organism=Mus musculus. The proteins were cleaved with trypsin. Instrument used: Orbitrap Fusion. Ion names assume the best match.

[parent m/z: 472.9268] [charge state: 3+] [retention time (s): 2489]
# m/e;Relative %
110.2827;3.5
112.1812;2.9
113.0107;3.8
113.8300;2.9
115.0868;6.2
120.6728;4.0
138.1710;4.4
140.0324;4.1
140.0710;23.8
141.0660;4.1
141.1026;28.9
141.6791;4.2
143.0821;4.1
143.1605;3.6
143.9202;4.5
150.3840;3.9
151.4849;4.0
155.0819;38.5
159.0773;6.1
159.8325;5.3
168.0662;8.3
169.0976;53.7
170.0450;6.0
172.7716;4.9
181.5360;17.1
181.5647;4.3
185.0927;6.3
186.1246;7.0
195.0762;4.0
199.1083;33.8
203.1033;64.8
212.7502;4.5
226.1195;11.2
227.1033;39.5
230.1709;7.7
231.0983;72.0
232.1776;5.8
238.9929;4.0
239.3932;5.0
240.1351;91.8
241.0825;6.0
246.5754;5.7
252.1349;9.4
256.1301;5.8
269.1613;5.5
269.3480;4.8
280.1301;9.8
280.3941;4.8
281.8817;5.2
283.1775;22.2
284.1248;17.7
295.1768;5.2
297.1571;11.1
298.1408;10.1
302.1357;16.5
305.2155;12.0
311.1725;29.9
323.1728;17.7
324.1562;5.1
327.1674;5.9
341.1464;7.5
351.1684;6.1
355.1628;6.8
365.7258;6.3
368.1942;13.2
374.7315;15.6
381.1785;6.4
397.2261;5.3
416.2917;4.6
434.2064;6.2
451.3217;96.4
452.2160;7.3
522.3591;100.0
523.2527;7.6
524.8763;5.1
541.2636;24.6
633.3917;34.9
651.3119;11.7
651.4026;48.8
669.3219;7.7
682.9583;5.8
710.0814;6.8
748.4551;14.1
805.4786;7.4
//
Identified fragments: y_2 at 522.3591 | y_1 at 451.3217 | internal-APA at 240.1351 | b_2 at 231.0983 | a_2 at 203.1033 | internal-AP at 169.0976 | y_3 at 651.4026 | internal-PE at 227.1033 | internal-GP at 155.0819 | y_3-H2O at 633.3917 | internal-PE-CO at 199.1083 | internal-APAA at 311.1725 | internal-AP-CO at 141.1026 | b_6 at 541.2636 | b_3-H2O at 284.1248 | b_3 at 302.1357 | y_4++ at 374.7315 | y_4 at 748.4551 | internal-PAAAG at 368.1942 | whole tag at 305.2155 | b_8-H2O at 651.3119 | internal-AGP at 226.1195 | internal-AAGP at 297.1571 | internal-EAP at 298.1408 | internal-EAP-H2O at 280.1301 | b_8 at 669.3219 | b_6-H2O at 523.2527 | y_5 at 805.4786 | b_5-H2O at 452.2160 | internal-AGPE at 355.1628 | b_4-H2O at 381.1785 | y_4-H2O++ at 365.7258 | internal-AA-CO at 115.0868 | internal-AA at 143.0821
Candidate: TEAPAAAGPEAK(tmtpro)
Conf.: firm
PTMs: a TMTpro tag on K12; Error: +0.3 ppm; Protein: Brain acid soluble protein 1 (Basp1, Q91XV3); Protein positions: 148-159; Taxon: Mus musculus; Order not fixed by the main ion series: T1-E2, P4-A6